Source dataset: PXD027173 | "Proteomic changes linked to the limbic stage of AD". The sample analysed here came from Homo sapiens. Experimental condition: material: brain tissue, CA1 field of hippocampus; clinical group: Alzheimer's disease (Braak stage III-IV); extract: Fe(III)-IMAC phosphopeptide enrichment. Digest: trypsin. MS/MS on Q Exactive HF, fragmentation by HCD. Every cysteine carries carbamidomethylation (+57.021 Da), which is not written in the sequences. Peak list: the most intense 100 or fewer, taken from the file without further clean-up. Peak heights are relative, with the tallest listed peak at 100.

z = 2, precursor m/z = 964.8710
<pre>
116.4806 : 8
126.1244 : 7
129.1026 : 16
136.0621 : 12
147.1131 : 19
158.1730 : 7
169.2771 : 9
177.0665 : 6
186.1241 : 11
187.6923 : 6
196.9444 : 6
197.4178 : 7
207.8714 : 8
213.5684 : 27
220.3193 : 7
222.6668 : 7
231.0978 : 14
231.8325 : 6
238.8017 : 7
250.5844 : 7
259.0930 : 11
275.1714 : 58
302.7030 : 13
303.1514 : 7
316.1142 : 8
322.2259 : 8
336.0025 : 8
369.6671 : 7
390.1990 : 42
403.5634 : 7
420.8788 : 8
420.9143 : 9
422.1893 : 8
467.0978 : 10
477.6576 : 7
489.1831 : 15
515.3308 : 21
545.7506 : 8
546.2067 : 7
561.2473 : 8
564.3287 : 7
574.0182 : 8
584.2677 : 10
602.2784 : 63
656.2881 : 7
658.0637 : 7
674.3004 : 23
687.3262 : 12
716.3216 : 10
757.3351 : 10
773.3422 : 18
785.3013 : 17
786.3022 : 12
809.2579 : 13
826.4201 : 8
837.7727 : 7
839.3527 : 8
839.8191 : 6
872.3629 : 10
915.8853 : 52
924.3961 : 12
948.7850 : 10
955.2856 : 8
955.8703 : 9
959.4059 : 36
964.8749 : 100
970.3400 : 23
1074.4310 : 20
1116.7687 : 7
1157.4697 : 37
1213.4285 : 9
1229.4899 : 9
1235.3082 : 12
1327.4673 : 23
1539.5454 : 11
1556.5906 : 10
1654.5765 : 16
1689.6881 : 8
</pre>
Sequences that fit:
1) TEEEGKT[Phospho]DGEGNPDDGAK (confidence 99%)
Modifications: phosphorylation on T7
Monoisotopic mass: 1927.7320 Da
Mass error: -2.4 ppm
Share of listed intensity explained: 64%
Bond coverage: 13 of 17
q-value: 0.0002
Taxon: Homo sapiens
Measured neutral mass: 1927.727 Da
Order taken from the database: T1-E2, G9-E10, P13-D14, G16-A17
Explained peaks: y1-18 = 129.1026, y1 = 147.1131, int GK = 186.1241, b2 = 231.0978, int EE = 259.0930, y3 = 275.1714, int EEG = 316.1142, y4 = 390.1990, b4 = 489.1831, b5 = 546.2067, y6-18 = 584.2677, y6 = 602.2784, b6-18 = 656.2881, b6 = 674.3004, y7 = 716.3216, b7-98 = 757.3351, y8 = 773.3422, y15^2 = 785.3013, b8-98 = 872.3629, p-98^2 = 915.8853, p-18^2 = 955.8703, y10 = 959.4059, p^2 = 964.8749, b8 = 970.3400, y11 = 1074.4310, y12-98 = 1157.4697, b11 = 1213.4285, b12-98 = 1229.4899, b12 = 1327.4673, b14 = 1539.5454, b15-98 = 1556.5906, b15 = 1654.5765